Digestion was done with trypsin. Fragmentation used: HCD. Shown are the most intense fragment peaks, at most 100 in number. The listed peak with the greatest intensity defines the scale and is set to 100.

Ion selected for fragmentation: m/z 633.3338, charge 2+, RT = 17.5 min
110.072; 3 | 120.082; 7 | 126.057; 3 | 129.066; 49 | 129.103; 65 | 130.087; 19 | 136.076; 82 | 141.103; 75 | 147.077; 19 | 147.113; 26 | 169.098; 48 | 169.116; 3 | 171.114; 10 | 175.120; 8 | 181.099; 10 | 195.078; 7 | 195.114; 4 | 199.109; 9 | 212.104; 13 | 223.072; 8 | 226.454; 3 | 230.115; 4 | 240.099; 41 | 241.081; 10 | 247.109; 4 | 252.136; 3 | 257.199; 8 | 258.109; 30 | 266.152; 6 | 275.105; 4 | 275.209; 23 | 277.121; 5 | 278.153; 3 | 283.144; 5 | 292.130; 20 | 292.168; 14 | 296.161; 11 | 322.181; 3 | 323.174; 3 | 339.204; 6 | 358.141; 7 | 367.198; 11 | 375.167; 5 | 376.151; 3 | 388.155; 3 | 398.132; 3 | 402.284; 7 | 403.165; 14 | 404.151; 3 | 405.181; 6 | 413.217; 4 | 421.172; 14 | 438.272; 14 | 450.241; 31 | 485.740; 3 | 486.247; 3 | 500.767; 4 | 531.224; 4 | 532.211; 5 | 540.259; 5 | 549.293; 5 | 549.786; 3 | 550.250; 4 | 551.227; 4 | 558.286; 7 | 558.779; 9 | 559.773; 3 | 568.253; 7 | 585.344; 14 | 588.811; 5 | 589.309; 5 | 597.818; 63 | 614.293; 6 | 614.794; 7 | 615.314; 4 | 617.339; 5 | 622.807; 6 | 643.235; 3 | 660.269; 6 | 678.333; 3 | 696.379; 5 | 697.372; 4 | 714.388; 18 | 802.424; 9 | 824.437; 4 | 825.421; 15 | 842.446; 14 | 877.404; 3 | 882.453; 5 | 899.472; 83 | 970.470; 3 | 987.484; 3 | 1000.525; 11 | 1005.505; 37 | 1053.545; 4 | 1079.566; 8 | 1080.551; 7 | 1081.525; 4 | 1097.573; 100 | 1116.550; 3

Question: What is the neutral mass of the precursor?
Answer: Using (m/z − 1.00728) × 2, the mass is 1264.653 Da.

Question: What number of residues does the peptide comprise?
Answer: It contains 12 residues.

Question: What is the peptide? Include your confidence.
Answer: APPTPGQNSLQR
Estimated probability: 0.99

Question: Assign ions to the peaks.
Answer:
  175.120 y1
  617.339 y5
  802.424 y7
  899.472 y8
  450.241 y8++
  1000.525 y9
  500.767 y9++
  1097.573 y10
  549.293 y10++
  597.818 y11++
  169.098 b2
  266.152 b3
  367.198 b4
  882.453 y8-NH3
  1079.566 y10-H2O
  1080.551 y10-NH3
  588.811 y11-H2O++
  589.309 y11-NH3++
  141.103 a2
  339.204 a4
  278.153 internal PPT-H2O
  283.144 internal PGQ
  296.161 internal PPT

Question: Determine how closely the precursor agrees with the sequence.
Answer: m/z (calc) = 633.3335; error = +0.5 ppm.